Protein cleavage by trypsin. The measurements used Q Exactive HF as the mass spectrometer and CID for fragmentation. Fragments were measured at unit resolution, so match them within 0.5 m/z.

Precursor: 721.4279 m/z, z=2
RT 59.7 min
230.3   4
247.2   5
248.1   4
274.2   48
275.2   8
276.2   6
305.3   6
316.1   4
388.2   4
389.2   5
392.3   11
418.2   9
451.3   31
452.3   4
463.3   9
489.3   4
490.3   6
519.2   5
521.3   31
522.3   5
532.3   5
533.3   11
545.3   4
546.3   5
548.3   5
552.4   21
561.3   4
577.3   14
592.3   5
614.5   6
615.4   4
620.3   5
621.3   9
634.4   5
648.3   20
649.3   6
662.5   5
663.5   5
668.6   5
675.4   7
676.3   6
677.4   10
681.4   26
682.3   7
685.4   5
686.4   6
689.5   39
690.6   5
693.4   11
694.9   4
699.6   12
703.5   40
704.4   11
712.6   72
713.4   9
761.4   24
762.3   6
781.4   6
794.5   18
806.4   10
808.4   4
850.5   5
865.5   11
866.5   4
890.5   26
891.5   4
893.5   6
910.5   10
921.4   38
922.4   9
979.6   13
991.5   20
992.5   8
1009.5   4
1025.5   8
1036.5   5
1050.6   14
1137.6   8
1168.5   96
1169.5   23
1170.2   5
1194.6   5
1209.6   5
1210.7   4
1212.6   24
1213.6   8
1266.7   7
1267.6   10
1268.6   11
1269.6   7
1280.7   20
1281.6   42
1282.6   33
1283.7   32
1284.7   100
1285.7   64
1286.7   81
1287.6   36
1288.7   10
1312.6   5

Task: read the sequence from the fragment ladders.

The precursor sits at m/z 721.4279 with charge 2+, so the neutral mass is 1440.841 Da.

y series, reading in from the C-terminus, initial value water plus a proton (19.018):
y1 451.3: +432.3 = K(+304.21)
y2 552.4: +101.1 = T
y3 681.4: +129.0 = E
y4 794.5: +113.1 = L/I
y5 865.5: +71.0 = A
y6 979.6: +114.1 = N
y7 1050.6: +71.0 = A
What is left from the last y ion to MH+: 391.2 = S with the terminal +304.21

From a start of one proton (1.007), the b ions read from the N-terminal end:
b1 392.3: +391.3 = S with the terminal +304.21
b2 463.3: +71.0 = A
b3 577.3: +114.0 = N
b4 648.3: +71.0 = A
b5 761.4: +113.1 = L/I
b6 890.5: +129.1 = E
b7 991.5: +101.0 = T
Gap between the last b ion and the whole peptide (MH+, less water): 432.3 = K(+304.21)

This spectrum was matched to (+304.21)-SANAIETK(+304.21), which has a computed mass of 1440.843 Da. The ladders do not distinguish L from I.

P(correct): 0.99
Ion assignments: 392.3 is b1; 451.3 is y1; 452.3 is y1 iso1; 463.3 is b2; 490.3 is y6^2+; 552.4 is y2; 577.3 is b3; 648.3 is b4; 649.3 is b4 iso1; 681.4 is y3; 682.3 is y3 iso1; 712.6 is parent-H2O^2+; 761.4 is b5; 762.3 is b5 iso1; 794.5 is y4; 865.5 is y5; 866.5 is y5 iso1; 890.5 is b6; 891.5 is b6 iso1; 979.6 is y6; 991.5 is b7; 992.5 is b7 iso1; 1050.6 is y7